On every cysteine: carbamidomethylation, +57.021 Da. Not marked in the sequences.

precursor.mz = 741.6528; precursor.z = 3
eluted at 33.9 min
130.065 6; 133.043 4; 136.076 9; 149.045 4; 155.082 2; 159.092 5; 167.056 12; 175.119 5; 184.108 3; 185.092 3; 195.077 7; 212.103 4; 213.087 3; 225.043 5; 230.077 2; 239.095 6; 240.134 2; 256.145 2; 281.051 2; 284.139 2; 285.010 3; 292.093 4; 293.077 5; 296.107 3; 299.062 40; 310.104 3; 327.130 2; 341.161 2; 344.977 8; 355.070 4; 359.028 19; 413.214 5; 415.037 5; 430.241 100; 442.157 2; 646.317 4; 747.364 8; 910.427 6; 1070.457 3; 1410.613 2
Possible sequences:
- NPDNDEKGPWCYTTDPGTR - firm
Mods: only the fixed ones | Calculated monoisotopic mass: 2221.9335 Da | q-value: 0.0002 | Protein match: Plasminogen (PLG, A0A9L0SQ87) | Species: Equus caballus | Observed mass: 2221.937 Da | Residues whose order the peaks leave open: N1-P2, N4-K7, G8-W10, T14-D15, P16-T18
Interpreted peaks: 133.043 Imm-C(cam); 136.076 Imm-Y; 155.082 GP internal; 159.092 Imm-W; 175.119 y1; 184.108 a2; 185.092 PD-CO internal; 195.077 b2-NH3; 212.103 b2; 213.087 PD internal; 230.077 DN internal; 256.145 PW-CO internal; 284.139 PW internal; 310.104 b3-NH3; 327.130 b3; 341.161 GPW internal; 413.214 y4-NH3; 430.241 y4; 442.157 PDND internal; 646.317 y6; 747.364 y7; 910.427 y8; 1070.457 y9; 1410.613 y12

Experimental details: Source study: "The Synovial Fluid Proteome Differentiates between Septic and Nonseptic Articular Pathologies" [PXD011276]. The sample under study is from Equus caballus. The sample: material: synovial fluid; health: osteochondrosis; extract: ProteoMiner low-abundance protein enrichment, on-bead tryptic digest. Protein digestion was performed with trypsin. Spectra were acquired on Q Exactive.